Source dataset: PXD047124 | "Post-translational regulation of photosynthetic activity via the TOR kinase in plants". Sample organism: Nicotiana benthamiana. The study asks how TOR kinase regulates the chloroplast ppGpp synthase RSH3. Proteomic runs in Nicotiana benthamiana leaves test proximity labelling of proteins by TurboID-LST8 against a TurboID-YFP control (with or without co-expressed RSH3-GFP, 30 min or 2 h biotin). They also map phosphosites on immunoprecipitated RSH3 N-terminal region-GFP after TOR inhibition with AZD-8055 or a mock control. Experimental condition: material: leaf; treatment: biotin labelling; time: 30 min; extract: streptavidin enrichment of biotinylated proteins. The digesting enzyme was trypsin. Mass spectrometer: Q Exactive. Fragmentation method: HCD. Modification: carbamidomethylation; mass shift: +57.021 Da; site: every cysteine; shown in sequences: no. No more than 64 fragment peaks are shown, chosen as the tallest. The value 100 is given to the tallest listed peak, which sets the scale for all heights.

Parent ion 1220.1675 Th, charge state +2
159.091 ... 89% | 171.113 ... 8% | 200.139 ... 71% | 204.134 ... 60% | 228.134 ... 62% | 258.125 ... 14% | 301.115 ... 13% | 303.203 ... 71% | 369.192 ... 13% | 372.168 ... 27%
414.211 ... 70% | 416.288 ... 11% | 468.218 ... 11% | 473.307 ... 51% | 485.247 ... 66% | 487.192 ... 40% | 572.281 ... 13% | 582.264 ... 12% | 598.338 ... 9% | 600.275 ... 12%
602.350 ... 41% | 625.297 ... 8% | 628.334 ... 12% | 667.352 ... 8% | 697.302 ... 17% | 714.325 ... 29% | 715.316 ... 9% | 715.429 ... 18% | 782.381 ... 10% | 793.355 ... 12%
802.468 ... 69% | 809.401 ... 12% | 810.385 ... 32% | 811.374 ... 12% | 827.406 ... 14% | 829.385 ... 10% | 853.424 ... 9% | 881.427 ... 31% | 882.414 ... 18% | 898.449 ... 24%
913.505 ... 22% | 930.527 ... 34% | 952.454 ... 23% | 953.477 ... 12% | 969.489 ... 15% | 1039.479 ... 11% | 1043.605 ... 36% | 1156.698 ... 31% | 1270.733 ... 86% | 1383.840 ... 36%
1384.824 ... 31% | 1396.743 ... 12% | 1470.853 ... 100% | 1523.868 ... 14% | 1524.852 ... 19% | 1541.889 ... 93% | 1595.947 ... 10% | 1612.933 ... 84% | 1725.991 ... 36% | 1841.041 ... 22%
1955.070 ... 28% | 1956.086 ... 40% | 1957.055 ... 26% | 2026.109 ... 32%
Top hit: NIWANDLAASLNLLQSLEGIVGK
How sure: firm
Molecular formula: C109H179N29O34
Calculated mass: 2438.3169 Da
Precursor mass error: +1.4 ppm
Explained intensity: 88%
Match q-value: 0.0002
Measured neutral mass: 2438.320 Da
Stretches of unproven order: N1-I2, G22-K23
Fragment ions: 159.091 [imm. W], 171.113 [GI internal], 200.139 [a2], 204.134 [y2], 228.134 [b2], 258.125 [WA internal], 301.115 [AND internal], 303.203 [y3], 372.168 [WAN internal], 414.211 [b3], 416.288 [y4], 468.218 [b4-NH3], 473.307 [y5], 485.247 [b4], 487.192 [WAND internal], 582.264 [b5-NH3], 602.350 [y6], 697.302 [b6-NH3], 714.325 [b6], 715.429 [y7], 802.468 [y8], 809.401 [b7-H2O], 810.385 [b7-NH3], 827.406 [b7], 881.427 [b8-NH3], 898.449 [b8], 913.505 [y9-NH3], 930.527 [y9], 952.454 [b9-NH3], 969.489 [b9], 1039.479 [b10-NH3], 1043.605 [y10], 1156.698 [y11], 1270.733 [y12], 1383.840 [y13], 1396.743 [b13], 1470.853 [y14], 1523.868 [y15-H2O], 1524.852 [y15-NH3], 1541.889 [y15], 1612.933 [y16], 1725.991 [y17], 1841.041 [y18], 1955.070 [y19], 1956.086 [y19 isotope], 2026.109 [y20]